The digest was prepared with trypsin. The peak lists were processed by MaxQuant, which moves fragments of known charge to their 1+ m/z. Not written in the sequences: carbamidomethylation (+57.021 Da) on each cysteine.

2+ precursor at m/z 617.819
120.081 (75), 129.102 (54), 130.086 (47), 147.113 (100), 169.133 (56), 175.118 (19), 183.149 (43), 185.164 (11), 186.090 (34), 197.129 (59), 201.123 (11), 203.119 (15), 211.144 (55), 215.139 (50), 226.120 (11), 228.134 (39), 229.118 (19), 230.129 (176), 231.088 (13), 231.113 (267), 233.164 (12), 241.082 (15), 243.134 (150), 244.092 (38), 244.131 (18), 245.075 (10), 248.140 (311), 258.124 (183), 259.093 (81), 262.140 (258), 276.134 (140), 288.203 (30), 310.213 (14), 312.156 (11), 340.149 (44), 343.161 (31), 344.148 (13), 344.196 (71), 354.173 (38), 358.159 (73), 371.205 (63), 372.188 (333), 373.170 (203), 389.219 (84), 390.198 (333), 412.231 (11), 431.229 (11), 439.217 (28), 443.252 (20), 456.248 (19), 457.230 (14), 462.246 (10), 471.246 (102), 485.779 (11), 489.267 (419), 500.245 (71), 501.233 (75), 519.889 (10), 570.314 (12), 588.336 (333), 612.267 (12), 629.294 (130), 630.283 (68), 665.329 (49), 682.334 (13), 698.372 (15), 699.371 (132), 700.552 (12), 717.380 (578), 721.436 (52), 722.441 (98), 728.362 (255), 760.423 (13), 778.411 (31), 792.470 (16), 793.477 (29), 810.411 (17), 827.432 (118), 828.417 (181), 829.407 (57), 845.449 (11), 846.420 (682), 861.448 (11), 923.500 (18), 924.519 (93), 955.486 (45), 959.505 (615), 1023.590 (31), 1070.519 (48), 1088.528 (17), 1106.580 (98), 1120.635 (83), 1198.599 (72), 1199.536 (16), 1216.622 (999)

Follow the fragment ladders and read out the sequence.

The precursor has m/z 617.819 and charge 2+, which gives a neutral mass of 1233.623 Da.

Reading the y ions from the C-terminus, with water plus a proton (19.018) as the start:
y1 147.113: +128.095 = K
y2 262.140: +115.027 = D
y3 390.198: +128.058 = Q
y4 489.267: +99.069 = V
y5 588.336: +99.069 = V
y6 717.380: +129.044 = E
y7 846.420: +129.040 = E
y8 959.505: +113.085 = L/I
y9 1106.580: +147.075 = F
Remainder from the last y ion to MH+: 128.05 = Q

The b series is read from the N-terminus and starts from a proton (1.007):
b2 276.134: +275.127 = possibly F + Q, or K + M(+15.99)
b3 389.219: +113.085 = L/I
b(n) 845.449: +456.230 = an unresolved gap
b(n) 1088.528: +243.079 = possibly D + Q, or E + N
Last b -> MH+ - H2O (whole peptide): 128.09 = K

The spectrum matches QFLEEVVQDK, whose calculated mass is 1233.624 Da. These steps cannot tell L from I.

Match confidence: high, 99%
Matched peaks: immonium F = 120.081 | y1-18 = 129.102 | y1-17 = 130.086 | y1 = 147.113 | EV-28 internal = 201.123 | LE-28 internal = 215.139 | VQ internal = 228.134 | EV internal = 229.118 | EE-18 internal = 241.082 | LE internal = 243.134 | QD internal = 244.092 | y2-18 = 244.131 | a2 = 248.140 | b2-18 = 258.124 | EE internal = 259.093 | y2 = 262.140 | b2 = 276.134 | EEV-18 internal = 340.149 | VQD internal = 343.161 | EEV internal = 358.159 | b3-18 = 371.205 | y3-18 = 372.188 | y3-17 = 373.170 | b3 = 389.219 | y3 = 390.198 | EVVQ internal = 456.248 | EEVV internal = 457.230 | y8-18^2 = 471.246 | y4 = 489.267 | b4-17 = 501.233 | y5 = 588.336 | b5-18 = 629.294 | b5-17 = 630.283 | y6-18 = 699.371 | y6 = 717.380 | b6-18 = 728.362 | b7-18 = 827.432 | b7-17 = 828.417 | b7 = 845.449 | y7 = 846.420 | b8-18 = 955.486 | y8 = 959.505 | b9-18 = 1070.519 | b9 = 1088.528 | y9 = 1106.580